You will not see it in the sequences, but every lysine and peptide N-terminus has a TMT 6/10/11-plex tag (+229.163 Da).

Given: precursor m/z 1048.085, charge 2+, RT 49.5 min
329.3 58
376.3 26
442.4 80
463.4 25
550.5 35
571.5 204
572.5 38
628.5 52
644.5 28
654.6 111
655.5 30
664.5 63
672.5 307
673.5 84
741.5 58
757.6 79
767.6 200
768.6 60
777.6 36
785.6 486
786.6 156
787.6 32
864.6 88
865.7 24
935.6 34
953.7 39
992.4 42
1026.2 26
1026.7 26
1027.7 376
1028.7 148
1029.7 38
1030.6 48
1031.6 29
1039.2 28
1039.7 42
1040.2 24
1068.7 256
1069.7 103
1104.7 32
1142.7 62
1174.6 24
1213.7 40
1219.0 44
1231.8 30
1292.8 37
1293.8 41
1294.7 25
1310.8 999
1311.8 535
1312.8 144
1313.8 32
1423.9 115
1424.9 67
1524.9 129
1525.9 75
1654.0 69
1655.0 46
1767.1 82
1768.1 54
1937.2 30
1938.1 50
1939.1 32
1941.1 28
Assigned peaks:
* 376.3 = y1
* 463.4 = y2
* 550.5 = y3
* 664.5 = y4
* 777.6 = y5
* 1027.7 = y7
* 1142.7 = y8
* 1310.8 = y10
* 1423.9 = y11
* 1524.9 = y12
* 1654.0 = y13
* 1767.1 = y14
* 329.3 = b1
* 442.4 = b2
* 571.5 = b3
* 672.5 = b4
* 785.6 = b5
* 953.7 = b7
* 1068.7 = b8
* 1231.8 = b9
* 1292.8 = y10-H2O
* 1293.8 = y10-NH3
* 654.6 = b4-H2O
* 767.6 = b5-H2O
* 644.5 = a4
* 757.6 = a5
* 864.6 = y6 or b6-H2O
* 1039.2 = parent-H2O++
* 572.5 = b3 M+1
* 673.5 = b4 M+1
* 786.6 = b5 M+1
* 1028.7 = y7 M+1
* 1069.7 = b8 M+1
* 1294.7 = y10-NH3 M+1
* 1311.8 = y10 M+1
* 1424.9 = y11 M+1
* 1525.9 = y12 M+1
* 1655.0 = y13 M+1
* 1768.1 = y14 M+1
Matches:
1. VIETLPAN[Deamidated]YSLNSSK	99%
Stretches of unproven order: P6-A7

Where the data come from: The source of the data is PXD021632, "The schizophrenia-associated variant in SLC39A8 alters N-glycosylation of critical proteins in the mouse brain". Origin (species): Mus musculus. Sample details: material: cerebral cortex; time: adult; extract: N-glycopeptides (HILIC and multi-lectin enrichment, PNGase F deglycosylated); fraction: 9. Digestion: trypsin. Run on Orbitrap Fusion Lumos, fragmented with CID. Low-resolution MS/MS; allow 0.5 m/z on fragment masses.